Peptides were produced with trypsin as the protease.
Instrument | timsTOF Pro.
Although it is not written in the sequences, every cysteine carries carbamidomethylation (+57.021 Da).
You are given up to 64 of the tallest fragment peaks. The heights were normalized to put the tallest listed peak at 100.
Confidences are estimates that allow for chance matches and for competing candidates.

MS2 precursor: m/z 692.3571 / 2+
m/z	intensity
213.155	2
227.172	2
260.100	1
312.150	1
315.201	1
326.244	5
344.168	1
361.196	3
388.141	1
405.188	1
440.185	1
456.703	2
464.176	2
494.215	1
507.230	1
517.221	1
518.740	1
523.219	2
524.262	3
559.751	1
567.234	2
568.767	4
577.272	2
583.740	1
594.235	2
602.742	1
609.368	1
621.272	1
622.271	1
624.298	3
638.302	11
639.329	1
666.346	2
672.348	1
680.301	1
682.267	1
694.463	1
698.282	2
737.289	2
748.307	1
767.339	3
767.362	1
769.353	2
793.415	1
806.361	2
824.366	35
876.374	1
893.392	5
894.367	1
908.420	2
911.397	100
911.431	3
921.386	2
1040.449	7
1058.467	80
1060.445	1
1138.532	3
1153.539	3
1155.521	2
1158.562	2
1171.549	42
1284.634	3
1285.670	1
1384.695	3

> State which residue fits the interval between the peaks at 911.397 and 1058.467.
The residue matching the gap of 147.070 is phenylalanine (F), residue mass 147.068.

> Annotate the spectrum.
911.397: y7, 1058.467: y8, 1171.549: y9, 824.366: y6, 638.302: y4, 1040.449: y8-H2O, 326.244: b3, 893.392: y7-H2O, 1284.634: y10, 361.196: y2, 1153.539: y9-H2O, 767.339: y5, 524.262: y3, 464.176: GENY internal, 806.361: y6-H2O, 227.172: LL internal, 577.272: y9-H2O 2+, 344.168: y2-NH3, 621.272: y4-NH3, 894.367: y7-NH3, 507.230: y3-NH3

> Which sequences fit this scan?
VLLFSGENYWR - 99%

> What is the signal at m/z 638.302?
The peak at m/z 638.302 is the ion y4, which here means the last 4 residues (NYWR), charge 1+.